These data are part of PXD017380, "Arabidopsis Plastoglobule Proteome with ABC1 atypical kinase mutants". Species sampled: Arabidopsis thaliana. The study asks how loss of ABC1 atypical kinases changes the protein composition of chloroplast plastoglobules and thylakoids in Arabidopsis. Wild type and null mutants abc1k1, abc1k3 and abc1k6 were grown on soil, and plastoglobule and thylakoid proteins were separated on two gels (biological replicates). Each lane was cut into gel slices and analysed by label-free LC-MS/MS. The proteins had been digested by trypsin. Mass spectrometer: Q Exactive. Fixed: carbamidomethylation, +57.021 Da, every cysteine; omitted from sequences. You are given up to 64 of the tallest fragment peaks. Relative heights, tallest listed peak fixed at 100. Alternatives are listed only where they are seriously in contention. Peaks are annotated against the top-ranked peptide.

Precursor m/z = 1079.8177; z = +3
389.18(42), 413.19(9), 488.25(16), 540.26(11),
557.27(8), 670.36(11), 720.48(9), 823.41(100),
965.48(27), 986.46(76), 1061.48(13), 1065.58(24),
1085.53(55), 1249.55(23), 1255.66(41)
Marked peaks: 540.26 y4; 823.41 y6; 986.46 y7; 1085.53 y8; 1255.66 y10
Match: GM(ox)SVM(ox)QQHVAFFDQNDDGIVYPWETYK
ID confidence: 0.60